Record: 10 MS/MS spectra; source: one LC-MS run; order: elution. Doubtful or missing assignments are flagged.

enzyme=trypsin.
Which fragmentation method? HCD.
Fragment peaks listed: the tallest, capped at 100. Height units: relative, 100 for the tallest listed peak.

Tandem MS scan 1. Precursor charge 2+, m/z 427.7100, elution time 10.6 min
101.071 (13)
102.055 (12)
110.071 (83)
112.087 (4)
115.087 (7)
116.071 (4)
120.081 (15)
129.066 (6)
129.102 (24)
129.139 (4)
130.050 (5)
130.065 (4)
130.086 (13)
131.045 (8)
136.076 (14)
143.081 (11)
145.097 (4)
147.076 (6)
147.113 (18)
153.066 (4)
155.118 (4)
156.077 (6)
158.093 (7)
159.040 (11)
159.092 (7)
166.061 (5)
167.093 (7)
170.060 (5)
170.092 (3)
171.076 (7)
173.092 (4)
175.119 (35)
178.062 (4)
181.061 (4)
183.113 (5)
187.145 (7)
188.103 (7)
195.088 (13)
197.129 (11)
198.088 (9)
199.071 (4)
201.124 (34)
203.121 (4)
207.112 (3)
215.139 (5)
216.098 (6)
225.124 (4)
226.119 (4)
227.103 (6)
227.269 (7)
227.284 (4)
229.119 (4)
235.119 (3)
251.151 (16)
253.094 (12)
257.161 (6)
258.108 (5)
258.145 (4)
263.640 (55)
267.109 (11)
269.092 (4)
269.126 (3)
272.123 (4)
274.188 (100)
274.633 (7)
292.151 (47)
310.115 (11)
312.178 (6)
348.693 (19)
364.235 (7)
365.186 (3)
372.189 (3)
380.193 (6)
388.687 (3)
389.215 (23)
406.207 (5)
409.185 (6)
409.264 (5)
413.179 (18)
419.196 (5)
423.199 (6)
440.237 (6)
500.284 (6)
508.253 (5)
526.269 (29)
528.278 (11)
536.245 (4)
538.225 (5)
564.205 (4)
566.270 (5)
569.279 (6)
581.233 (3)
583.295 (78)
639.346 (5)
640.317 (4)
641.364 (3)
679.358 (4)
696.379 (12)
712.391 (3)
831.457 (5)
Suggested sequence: (+43.01)-DLGHDVR
Confidence: 90%
Alternatives: none found
Intensity explained: 54% | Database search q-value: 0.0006
Peak assignments: 175.119 y1 +R, 274.188 y2 +V, 389.215 y3 +D, 526.269 y4 +H, 263.640 y4^2+, 583.295 y5 +G, 292.151 y5^2+, 696.379 y6 +L, 348.693 y6^2+, 159.040 b1 +(+43.01)-D, 272.123 b2 +L, 581.233 b5 +GHD, 158.093 y1-NH3, 257.161 y2-NH3, 372.189 y3-NH3, 566.270 y5-NH3, 679.358 y6-NH3, 131.045 a1, 419.196 prec-NH3^2+, 167.093 internal-GH-CO, 195.088 internal-GH, 253.094 internal-HD, 310.115 internal-GHD, 409.185 internal-GHDV, 423.199 internal-LGHD, 110.071 H immonium, 112.087 R-NH3 immonium

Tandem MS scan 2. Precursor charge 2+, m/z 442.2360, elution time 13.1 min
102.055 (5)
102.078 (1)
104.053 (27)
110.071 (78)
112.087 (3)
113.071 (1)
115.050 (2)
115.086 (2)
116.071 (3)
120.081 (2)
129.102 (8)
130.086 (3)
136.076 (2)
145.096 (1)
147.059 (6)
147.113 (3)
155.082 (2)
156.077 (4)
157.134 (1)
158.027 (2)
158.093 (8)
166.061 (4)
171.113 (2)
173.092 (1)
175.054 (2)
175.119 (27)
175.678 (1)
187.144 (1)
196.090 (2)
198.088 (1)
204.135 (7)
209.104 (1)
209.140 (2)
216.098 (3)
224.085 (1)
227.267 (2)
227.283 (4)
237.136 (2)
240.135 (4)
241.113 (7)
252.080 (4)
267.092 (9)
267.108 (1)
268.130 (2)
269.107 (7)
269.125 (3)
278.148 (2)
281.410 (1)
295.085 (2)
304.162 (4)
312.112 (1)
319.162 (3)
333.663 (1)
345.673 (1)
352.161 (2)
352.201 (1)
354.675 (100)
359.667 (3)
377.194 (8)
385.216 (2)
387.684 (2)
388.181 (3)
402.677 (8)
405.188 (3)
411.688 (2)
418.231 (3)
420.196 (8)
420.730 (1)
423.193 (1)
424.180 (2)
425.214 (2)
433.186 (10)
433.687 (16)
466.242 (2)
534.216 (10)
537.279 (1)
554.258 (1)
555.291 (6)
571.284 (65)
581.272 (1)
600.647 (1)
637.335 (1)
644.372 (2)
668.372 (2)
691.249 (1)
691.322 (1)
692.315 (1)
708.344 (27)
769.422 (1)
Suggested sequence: (+43.01)-ATIHVDGK
Confidence: 70%
Alternatives: none found
Peak assignments: 147.113 y1 +K, 204.135 y2 +G, 319.162 y3 +D, 418.231 y4 +V, 555.291 y5 +H, 278.148 y5^2+, 668.372 y6 +I, 769.422 y7 +T, 385.216 y7^2+, 115.050 b1 +(+43.01)-A, 216.098 b2 +T, 466.242 b4 +IH, 129.102 y1-H2O, 130.086 y1-NH3, 537.279 y5-H2O, 198.088 b2-H2O, 352.161 internal-HVD, 352.201 internal-TIH, 110.071 H immonium

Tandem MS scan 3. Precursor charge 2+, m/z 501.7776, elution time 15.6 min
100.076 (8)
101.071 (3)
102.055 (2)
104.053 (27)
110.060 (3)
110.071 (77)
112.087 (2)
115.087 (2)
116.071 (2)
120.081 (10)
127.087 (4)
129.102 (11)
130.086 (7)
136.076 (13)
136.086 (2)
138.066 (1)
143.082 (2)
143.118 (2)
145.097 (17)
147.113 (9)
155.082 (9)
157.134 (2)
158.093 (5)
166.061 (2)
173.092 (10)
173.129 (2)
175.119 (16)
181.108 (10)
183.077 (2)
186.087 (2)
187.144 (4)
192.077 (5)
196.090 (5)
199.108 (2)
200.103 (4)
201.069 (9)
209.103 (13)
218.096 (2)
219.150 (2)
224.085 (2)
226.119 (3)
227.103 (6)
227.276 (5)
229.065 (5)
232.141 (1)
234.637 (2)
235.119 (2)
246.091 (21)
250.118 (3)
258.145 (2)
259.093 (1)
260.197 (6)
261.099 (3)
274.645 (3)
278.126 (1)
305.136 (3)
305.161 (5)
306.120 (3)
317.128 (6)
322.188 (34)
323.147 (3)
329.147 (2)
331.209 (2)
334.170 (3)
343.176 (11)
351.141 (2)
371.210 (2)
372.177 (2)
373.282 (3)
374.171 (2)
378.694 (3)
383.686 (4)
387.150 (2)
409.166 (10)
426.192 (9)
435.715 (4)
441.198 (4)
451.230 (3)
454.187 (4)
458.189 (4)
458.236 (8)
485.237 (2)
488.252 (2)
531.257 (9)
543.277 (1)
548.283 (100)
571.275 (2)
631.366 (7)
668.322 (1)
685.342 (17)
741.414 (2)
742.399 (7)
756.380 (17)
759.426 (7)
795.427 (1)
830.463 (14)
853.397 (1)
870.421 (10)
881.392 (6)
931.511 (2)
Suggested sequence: ATAQEEILK
Confidence: 90%
Alternatives: none found
Intensity explained: 17% | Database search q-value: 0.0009 | Cleavage: one end was not made by the enzyme
Peak assignments: 147.113 y1 +K, 260.197 y2 +L, 373.282 y3 +I, 631.366 y5 +EE, 759.426 y6 +Q, 830.463 y7 +A, 931.511 y8 +T, 173.092 b2 +AT, 129.102 y1-H2O, 130.086 y1-NH3, 741.414 y6-H2O, 742.399 y6-NH3, 371.210 y6-H2O^2+, 155.082 b2-H2O, 226.119 b3-H2O, 145.097 a2, 101.071 Q immonium, 102.055 E immonium

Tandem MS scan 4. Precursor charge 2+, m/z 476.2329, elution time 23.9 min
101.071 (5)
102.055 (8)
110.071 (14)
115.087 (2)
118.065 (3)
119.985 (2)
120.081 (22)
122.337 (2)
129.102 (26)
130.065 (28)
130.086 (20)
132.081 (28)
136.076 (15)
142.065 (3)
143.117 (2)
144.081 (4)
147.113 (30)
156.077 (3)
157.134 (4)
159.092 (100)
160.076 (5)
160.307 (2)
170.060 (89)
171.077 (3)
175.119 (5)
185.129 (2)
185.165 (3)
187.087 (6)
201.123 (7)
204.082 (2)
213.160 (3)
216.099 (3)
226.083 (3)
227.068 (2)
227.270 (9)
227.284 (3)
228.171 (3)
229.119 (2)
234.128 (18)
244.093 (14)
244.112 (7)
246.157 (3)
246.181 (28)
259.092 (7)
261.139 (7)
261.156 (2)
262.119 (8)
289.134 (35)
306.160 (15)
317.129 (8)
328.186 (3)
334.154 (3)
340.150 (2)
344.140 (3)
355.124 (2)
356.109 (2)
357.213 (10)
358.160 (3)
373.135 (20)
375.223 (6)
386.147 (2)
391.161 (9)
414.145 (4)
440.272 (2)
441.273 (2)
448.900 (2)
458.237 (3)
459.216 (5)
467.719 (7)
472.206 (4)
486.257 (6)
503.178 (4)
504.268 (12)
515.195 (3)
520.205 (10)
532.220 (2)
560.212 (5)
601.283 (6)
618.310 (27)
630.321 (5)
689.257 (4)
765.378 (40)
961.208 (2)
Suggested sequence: WFNEEVK
Confidence: 99%
Alternatives: none found
Intensity explained: 56% | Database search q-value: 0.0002 | Cleavage: one end was not made by the enzyme
Peak assignments: 147.113 y1 +K, 246.181 y2 +V, 375.223 y3 +E, 504.268 y4 +E, 618.310 y5 +N, 765.378 y6 +F, 334.154 b2 +WF, 129.102 y1-H2O, 130.086 y1-NH3, 228.171 y2-H2O, 357.213 y3-H2O, 486.257 y4-H2O, 601.283 y5-NH3, 560.212 b4-NH3, 689.257 b5-NH3, 306.160 a2, 467.719 prec-NH3^2+, 201.123 internal-EV-CO, 216.099 internal-NE-CO, 226.083 internal-NE-H2O, 229.119 internal-EV, 244.093 internal-NE, 259.092 internal-EE, 262.119 internal-FN, 340.150 internal-EEV-H2O, 355.124 internal-NEE-H2O, 358.160 internal-EEV, 373.135 internal-NEE, 391.161 internal-FNE, 472.206 internal-NEEV, 520.205 internal-FNEE, 102.055 E immonium, 120.081 F immonium, 159.092 W immonium

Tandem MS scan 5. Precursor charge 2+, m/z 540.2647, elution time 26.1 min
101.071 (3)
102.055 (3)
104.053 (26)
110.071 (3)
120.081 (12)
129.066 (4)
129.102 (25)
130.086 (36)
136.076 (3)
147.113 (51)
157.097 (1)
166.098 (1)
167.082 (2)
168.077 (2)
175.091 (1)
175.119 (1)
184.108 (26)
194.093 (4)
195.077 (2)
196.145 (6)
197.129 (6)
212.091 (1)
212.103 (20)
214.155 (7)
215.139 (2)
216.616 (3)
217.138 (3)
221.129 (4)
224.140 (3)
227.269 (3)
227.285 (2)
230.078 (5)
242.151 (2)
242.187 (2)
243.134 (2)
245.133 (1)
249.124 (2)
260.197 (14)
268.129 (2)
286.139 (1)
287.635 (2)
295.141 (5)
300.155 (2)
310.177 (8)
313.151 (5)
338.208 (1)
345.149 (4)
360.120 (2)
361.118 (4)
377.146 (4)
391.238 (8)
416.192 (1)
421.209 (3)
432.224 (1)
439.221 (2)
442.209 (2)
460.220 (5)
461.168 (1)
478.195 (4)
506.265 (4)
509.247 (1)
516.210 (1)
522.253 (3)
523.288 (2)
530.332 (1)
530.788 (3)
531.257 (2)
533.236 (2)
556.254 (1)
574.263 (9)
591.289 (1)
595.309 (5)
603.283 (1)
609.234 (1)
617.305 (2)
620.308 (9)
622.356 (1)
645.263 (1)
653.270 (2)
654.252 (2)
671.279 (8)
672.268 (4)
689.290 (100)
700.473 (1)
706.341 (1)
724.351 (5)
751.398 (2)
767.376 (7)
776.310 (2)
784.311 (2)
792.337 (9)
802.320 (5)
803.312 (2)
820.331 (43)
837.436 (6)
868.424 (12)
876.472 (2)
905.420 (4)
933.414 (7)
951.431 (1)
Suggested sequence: QT(-18.01)TFNDMIK
Confidence: 90%
Alternatives: none found
Intensity explained: 78% | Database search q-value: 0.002
Peak assignments: 147.113 y1 +K, 260.197 y2 +I, 391.238 y3 +M, 506.265 y4 +D, 620.308 y5 +N, 767.376 y6 +F, 868.424 y7 +T, 212.103 b2 +QT(-18.01), 313.151 b3 +T, 460.220 b4 +F, 574.263 b5 +N, 689.290 b6 +D, 820.331 b7 +M, 933.414 b8 +I, 129.102 y1-H2O, 130.086 y1-NH3, 242.187 y2-H2O, 603.283 y5-NH3, 194.093 b2-H2O, 195.077 b2-NH3, 295.141 b3-H2O, 442.209 b4-H2O, 556.254 b5-H2O, 671.279 b6-H2O, 672.268 b6-NH3, 802.320 b7-H2O, 101.071 a1, 184.108 a2, 432.224 a4, 792.337 a7, 905.420 a8, 531.257 prec-H2O^2+, 217.138 internal-MI-CO, 221.129 internal-TF-CO, 230.078 internal-ND, 245.133 internal-MI, 249.124 internal-TF, 361.118 internal-NDM, 377.146 internal-FND, 478.195 internal-TFND, 104.053 M immonium, 120.081 F immonium

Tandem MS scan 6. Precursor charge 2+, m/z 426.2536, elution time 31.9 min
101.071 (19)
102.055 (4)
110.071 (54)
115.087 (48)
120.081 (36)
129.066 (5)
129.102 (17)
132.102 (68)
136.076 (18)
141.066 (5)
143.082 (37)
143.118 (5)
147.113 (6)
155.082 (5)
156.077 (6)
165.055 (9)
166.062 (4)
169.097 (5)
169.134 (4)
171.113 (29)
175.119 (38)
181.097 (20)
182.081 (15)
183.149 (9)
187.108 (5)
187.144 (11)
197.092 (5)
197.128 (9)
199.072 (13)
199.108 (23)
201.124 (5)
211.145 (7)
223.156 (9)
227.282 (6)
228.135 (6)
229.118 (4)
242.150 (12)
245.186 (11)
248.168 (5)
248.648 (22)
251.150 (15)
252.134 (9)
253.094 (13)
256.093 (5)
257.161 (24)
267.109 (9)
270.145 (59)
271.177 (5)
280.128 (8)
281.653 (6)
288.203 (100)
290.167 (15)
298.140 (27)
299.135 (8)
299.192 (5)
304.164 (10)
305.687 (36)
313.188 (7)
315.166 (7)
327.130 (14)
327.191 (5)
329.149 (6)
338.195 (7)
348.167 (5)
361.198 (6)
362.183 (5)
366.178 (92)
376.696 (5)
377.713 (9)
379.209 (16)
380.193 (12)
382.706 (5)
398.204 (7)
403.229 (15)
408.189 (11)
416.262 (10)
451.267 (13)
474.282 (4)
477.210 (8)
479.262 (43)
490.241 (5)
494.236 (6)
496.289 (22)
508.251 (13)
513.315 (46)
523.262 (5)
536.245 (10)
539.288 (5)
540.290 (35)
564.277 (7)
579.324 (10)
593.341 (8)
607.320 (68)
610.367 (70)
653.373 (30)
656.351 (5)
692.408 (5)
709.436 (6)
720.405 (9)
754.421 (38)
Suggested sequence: VEHIQIL
Confidence: 45%
Alternatives: VEHIQII (confidence 45%)
These differ only by I and L, which have the same mass.
Peak assignments, assuming the first: 132.102 y1 +L, 245.186 y2 +I, 229.118 b2 +VE, 366.178 b3 +H, 479.262 b4 +I, 607.320 b5 +Q, 304.164 b5^2+, 720.405 b6 +I, 348.167 b3-H2O, 201.124 a2, 451.267 a4, 579.324 a5, 692.408 a6, 362.183 internal-EHI-H2O, 379.209 internal-HIQ, 380.193 internal-EHI, 508.251 internal-EHIQ, 101.071 Q immonium, 102.055 E immonium, 110.071 H immonium

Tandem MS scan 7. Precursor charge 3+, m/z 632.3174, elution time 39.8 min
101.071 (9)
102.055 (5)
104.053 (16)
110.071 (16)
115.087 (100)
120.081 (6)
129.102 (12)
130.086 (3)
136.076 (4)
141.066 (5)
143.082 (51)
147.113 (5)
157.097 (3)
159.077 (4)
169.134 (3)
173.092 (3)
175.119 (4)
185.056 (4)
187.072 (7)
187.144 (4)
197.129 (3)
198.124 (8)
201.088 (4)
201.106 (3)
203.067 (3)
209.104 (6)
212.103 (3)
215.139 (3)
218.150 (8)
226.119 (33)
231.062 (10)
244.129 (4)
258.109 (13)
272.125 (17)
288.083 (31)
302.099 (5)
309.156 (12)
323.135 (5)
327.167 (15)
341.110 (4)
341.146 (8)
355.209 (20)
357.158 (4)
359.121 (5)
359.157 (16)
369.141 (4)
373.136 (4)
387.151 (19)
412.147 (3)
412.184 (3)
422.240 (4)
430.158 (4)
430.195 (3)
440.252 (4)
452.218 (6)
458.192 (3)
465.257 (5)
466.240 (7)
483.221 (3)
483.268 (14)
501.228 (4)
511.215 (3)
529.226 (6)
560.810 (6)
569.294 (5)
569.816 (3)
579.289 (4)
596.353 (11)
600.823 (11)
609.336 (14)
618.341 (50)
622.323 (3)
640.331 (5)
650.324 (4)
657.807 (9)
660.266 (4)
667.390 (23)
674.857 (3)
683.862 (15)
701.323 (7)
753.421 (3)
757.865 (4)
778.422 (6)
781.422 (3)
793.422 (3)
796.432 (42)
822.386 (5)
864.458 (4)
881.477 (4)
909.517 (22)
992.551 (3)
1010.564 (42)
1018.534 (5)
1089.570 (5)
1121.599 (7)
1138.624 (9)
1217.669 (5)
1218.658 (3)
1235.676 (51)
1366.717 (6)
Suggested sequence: AADDGVMPQTIEAIQHAK
Confidence: 99%
Alternatives: none found
Intensity explained: 83% | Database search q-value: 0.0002 | Cleavage: one end was not made by the enzyme
Peak assignments: 147.113 y1 +K, 218.150 y2 +A, 355.209 y3 +H, 483.268 y4 +Q, 596.353 y5 +I, 667.390 y6 +A, 796.432 y7 +E, 909.517 y8 +I, 1010.564 y9 +T, 1138.624 y10 +Q, 569.816 y10^2+, 1235.676 y11 +P, 618.341 y11^2+, 1366.717 y12 +M, 683.862 y12^2+, 143.082 b2 +AA, 258.109 b3 +D, 373.136 b4 +D, 430.158 b5 +G, 529.226 b6 +V, 660.266 b7 +M, 129.102 y1-H2O, 130.086 y1-NH3, 465.257 y4-H2O, 466.240 y4-NH3, 778.422 y7-H2O, 992.551 y9-H2O, 1121.599 y10-NH3, 560.810 y10-H2O^2+, 1217.669 y11-H2O, 1218.658 y11-NH3, 609.336 y11-H2O^2+, 674.857 y12-H2O^2+, 412.147 b5-H2O, 511.215 b6-H2O, 115.087 a2, 501.228 a6, 157.097 internal-GV, 159.077 internal-AD-CO, 173.092 internal-EA-CO, 187.072 internal-AD, 187.144 internal-TI-CO, 197.129 internal-TI-H2O, 198.124 internal-PQ-CO, 201.088 internal-EA, 203.067 internal-DD-CO, 209.104 internal-HA, 215.139 internal-TI, 226.119 internal-PQ, 231.062 internal-DD, 272.125 internal-DGV, 288.083 internal-DDG, 302.099 internal-ADD, 309.156 internal-PQT-H2O, 327.167 internal-PQT, 357.158 internal-MPQ, 359.121 internal-ADDG, 387.151 internal-DDGV, 440.252 internal-PQTI, 569.294 internal-PQTIE, 640.331 internal-PQTIEA, 101.071 Q immonium, 102.055 E immonium, 104.053 M immonium, 110.071 H immonium

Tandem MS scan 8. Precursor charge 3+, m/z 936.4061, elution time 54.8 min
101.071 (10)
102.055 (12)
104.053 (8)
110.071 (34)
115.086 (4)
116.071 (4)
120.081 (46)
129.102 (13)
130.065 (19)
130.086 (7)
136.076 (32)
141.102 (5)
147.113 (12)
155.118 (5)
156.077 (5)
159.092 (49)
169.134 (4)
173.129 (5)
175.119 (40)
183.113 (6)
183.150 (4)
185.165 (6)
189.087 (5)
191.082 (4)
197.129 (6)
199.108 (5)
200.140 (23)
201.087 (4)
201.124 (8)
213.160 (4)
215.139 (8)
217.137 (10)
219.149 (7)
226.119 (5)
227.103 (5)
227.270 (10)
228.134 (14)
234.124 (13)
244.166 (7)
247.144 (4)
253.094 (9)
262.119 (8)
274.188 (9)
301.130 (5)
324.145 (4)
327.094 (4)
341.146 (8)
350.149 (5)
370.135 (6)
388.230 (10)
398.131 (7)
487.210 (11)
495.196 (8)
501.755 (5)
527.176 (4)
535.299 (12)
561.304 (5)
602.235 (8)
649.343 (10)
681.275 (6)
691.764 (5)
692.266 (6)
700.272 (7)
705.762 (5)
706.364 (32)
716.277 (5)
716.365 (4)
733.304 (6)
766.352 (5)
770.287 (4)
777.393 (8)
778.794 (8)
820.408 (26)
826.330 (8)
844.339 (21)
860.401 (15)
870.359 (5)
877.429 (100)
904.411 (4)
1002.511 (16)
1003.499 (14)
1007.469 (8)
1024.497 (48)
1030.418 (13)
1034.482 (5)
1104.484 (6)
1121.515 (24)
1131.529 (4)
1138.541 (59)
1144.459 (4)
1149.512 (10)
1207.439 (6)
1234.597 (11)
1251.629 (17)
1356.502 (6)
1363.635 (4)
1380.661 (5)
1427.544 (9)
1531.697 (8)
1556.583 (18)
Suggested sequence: YWHDGGQWNDD(-18.01)AELNFGNGNFNVR
Confidence: 50%
Alternatives: YWHDGGQWND(-18.01)DAELNFGNGNFNVR (confidence 40%)
The fragments leave the site open.
Peak assignments, assuming the first: 175.119 y1 +R, 274.188 y2 +V, 388.230 y3 +N, 535.299 y4 +F, 649.343 y5 +N, 706.364 y6 +G, 820.408 y7 +N, 877.429 y8 +G, 1024.497 y9 +F, 1138.541 y10 +N, 1251.629 y11 +L, 1380.661 y12 +E, 350.149 b2 +YW, 487.210 b3 +H, 602.235 b4 +D, 716.277 b6 +GG, 844.339 b7 +Q, 1030.418 b8 +W, 1144.459 b9 +N, 1356.502 b11 +DD(-18.01), 1427.544 b12 +A, 1556.583 b13 +E, 778.794 b13^2+, 860.401 y8-NH3, 1007.469 y9-NH3, 1121.515 y10-NH3, 1234.597 y11-NH3, 1363.635 y12-NH3, 1531.697 y14-NH3, 766.352 y14-NH3^2+, 826.330 b7-H2O, 705.762 b12-NH3^2+, 770.287 b13-NH3^2+, 200.140 internal-LN-CO, 201.087 internal-AE, 228.134 internal-LN, 234.124 internal-NF-CO, 253.094 internal-HD, 262.119 internal-NF, 301.130 internal-WN, 324.145 internal-WH, 327.094 internal-NDD(-18.01), 398.131 internal-NDD(-18.01)A, 101.071 Q immonium, 102.055 E immonium, 110.071 H immonium, 120.081 F immonium, 136.076 Y immonium, 159.092 W immonium

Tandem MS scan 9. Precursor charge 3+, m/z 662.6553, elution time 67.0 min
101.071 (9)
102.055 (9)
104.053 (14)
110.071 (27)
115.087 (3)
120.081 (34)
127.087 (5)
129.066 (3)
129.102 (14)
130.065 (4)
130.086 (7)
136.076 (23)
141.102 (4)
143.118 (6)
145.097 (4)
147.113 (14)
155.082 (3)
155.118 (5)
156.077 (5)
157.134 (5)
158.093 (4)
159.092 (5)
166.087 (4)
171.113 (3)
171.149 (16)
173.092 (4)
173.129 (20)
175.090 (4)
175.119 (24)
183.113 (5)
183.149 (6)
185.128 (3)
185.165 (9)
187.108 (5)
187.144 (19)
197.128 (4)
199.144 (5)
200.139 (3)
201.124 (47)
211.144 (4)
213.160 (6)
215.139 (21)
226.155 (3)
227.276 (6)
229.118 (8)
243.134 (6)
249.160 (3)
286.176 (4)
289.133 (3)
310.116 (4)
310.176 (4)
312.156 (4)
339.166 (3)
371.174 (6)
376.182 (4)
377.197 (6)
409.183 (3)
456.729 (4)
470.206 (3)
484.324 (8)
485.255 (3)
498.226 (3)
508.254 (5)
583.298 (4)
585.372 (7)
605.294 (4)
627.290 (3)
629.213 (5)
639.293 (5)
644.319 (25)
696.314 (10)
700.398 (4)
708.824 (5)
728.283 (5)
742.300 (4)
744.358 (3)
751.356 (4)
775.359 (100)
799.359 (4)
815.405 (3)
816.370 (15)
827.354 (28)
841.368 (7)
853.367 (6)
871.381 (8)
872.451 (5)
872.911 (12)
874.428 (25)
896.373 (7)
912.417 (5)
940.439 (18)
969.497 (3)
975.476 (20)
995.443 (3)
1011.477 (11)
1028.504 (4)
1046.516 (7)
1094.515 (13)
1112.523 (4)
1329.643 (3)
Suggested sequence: VVGDHMGMLATVMN(-17.03)GLAMR
Confidence: 70%
Alternatives: none found
Peak assignments: 175.119 y1 +R, 377.197 y3 +AM, 644.319 y6 +N(-17.03)GL, 775.359 y7 +M, 874.428 y8 +V, 975.476 y9 +T, 1046.516 y10 +A, 199.144 b2 +VV, 508.254 b5 +GDH, 639.293 b6 +M, 696.314 b7 +G, 827.354 b8 +M, 940.439 b9 +L, 1011.477 b10 +A, 1112.523 b11 +T, 158.093 y1-NH3, 289.133 y2-NH3, 627.290 y6-NH3, 1028.504 y10-H2O, 1329.643 y13-H2O, 1094.515 b11-H2O, 171.149 a2, 799.359 a8, 143.118 internal-GL-CO, 145.097 internal-AT-CO, 155.082 internal-AT-H2O, 157.134 internal-LA-CO, 171.113 internal-GL, 173.092 internal-AT, 173.129 internal-TV-CO, 183.113 internal-TV-H2O, 185.128 internal-LA, 201.124 internal-TV, 286.176 internal-LAT, 310.116 internal-GDH, 339.166 internal-N(-17.03)GLA, 409.183 internal-VGDH, 104.053 M immonium, 110.071 H immonium

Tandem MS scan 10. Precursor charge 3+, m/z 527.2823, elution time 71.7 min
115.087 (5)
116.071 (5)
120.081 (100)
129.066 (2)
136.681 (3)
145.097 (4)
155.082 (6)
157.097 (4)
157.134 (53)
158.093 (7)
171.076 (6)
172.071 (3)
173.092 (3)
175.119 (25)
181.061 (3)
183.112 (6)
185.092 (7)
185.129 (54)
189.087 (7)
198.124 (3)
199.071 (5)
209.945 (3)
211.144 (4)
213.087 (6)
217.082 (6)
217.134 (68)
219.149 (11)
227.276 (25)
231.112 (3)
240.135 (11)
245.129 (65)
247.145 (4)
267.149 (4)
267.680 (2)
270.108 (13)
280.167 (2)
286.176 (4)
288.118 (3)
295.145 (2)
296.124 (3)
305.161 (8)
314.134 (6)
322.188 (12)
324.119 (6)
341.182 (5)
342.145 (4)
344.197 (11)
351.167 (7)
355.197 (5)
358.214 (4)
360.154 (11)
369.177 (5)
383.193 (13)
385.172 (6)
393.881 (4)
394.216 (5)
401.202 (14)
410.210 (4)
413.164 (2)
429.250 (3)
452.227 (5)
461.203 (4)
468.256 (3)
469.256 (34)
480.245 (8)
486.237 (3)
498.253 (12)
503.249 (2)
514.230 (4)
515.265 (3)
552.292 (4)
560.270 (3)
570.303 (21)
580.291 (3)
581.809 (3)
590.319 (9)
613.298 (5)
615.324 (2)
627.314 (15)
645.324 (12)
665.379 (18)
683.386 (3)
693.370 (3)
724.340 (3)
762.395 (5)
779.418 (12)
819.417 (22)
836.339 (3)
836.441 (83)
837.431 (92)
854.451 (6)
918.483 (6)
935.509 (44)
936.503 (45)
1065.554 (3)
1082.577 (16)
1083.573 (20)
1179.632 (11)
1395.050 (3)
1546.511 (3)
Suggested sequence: no confident match